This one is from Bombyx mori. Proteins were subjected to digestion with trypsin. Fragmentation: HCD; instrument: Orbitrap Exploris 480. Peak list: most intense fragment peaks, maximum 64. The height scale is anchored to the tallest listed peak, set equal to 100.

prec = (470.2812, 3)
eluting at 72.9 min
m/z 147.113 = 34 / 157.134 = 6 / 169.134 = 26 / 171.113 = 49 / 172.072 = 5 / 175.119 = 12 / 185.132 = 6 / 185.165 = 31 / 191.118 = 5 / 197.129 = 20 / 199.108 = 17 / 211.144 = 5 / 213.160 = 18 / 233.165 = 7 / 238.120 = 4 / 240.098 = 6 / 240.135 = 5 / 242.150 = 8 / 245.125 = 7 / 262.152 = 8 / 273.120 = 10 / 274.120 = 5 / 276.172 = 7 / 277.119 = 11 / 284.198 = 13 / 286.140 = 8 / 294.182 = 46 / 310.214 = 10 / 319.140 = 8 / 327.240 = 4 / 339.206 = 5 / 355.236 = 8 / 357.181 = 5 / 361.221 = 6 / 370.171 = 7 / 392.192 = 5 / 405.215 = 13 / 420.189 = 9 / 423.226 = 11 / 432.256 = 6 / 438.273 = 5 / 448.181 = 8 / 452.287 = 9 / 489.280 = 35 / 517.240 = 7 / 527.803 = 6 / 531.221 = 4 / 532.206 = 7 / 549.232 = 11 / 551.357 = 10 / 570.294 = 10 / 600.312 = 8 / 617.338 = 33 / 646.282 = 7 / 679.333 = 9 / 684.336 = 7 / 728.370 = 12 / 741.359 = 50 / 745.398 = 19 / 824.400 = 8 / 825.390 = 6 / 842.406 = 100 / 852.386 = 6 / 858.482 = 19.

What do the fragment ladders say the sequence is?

Converting the precursor at m/z 470.2812 (3+) to neutral mass gives 1407.822 Da.

y ladder (C-terminus first), start = water + proton (19.018):
y1 175.119: +156.101 = R
y2 262.152: +87.033 = S
y3 361.221: +99.069 = V
y4 432.256: +71.035 = A
y5 489.280: +57.024 = G
y6 617.338: +128.058 = Q
y7 745.398: +128.060 = Q
y8 858.482: +113.084 = L/I
Between the last y ion and the whole peptide (MH+): 550.35 = a stretch of undetermined residues

b-ion series, N-terminus onward, starting at 1.007 (a proton):
b2 213.160: +212.153 = a gap consistent with L/I + V
b3 284.198: +71.038 = A
b4 355.236: +71.038 = A
b5 452.287: +97.051 = P
b6 551.357: +99.070 = V

Partial sequence: (212.153 Da)AAPVLQQGAVSR. Read L as L or I.

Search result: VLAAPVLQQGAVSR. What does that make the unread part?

The gap of 212.153 is VL, calculated 212.152.
The peptide's calculated mass is 1407.820 Da.

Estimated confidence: secure, 99%
Fragment matches: 175.119 [y1+ +R] | 262.152 [y2+ +S] | 361.221 [y3+ +V] | 432.256 [y4+ +A] | 489.280 [y5+ +G] | 617.338 [y6+ +Q] | 745.398 [y7+ +Q] | 858.482 [y8+ +L] | 527.803 [y10++ +PV] | 213.160 [b2+ +VL] | 284.198 [b3+ +A] | 355.236 [b4+ +A] | 452.287 [b5+ +P] | 551.357 [b6+ +V] | 245.125 [y2-NH3+] | 600.312 [y6-NH3+] | 728.370 [y7-NH3+] | 185.165 [a2+] | 327.240 [a4+] | 240.135 [internal AAP] | 310.214 [internal PVL] | 339.206 [internal AAPV] | 438.273 [internal PVLQ]